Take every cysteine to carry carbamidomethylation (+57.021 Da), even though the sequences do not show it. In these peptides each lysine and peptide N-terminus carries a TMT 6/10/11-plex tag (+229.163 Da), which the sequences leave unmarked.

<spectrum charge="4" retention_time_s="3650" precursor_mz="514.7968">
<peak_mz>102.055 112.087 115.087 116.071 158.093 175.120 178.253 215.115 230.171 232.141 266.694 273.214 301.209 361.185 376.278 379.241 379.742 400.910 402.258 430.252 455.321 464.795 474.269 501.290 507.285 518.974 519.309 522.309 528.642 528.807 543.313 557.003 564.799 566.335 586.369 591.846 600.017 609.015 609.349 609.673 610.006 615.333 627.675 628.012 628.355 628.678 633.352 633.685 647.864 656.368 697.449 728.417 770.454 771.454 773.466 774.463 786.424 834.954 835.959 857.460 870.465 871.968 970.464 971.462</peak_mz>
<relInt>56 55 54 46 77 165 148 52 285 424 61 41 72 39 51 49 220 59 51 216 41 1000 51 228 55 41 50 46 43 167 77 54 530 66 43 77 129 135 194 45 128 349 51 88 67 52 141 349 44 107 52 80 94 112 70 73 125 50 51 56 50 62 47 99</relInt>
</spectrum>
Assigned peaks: 464.795 -> y6^2, 564.799 -> b8^2, 232.141 -> y2, 615.333 -> b4, 230.171 -> cleaved tag, 501.290 -> b3, 430.252 -> b2, 609.349 -> b12^3 13C, 175.120 -> y1, 609.015 -> b12^3, 656.368 -> y9-NH3^2, 728.417 -> b5, 591.846 -> y8-NH3^2, 158.093 -> y1-NH3, 301.209 -> b1, 102.055 -> imm E, 857.460 -> b6, 507.285 -> b7^2, 112.087 -> imm R-NH3, 215.115 -> y2-NH3, 697.449 -> int(PKLE), 402.258 -> a2, 474.269 -> y4, 522.309 -> y7^2, 273.214 -> a1, 455.321 -> int(PK), 361.185 -> y3
Top candidate: AEANIERDPKLEGR [99%]
Modifications: only the fixed ones
Elemental formula: C82[13C]8H152N24[15N]2O28
Error: +5.0 ppm
Bond coverage: 12 of 13
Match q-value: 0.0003
Taxon: Desulfitobacterium hafniense

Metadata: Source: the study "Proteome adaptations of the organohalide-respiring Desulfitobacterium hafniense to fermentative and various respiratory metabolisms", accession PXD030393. Species: Desulfitobacterium hafniense DCB-2. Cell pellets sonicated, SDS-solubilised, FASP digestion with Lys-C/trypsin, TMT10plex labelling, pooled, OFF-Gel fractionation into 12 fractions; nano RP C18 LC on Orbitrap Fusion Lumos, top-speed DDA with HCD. Proteins were digested with trypsin. The mass spectrometer used was Orbitrap Fusion Lumos, with HCD as the fragmentation method.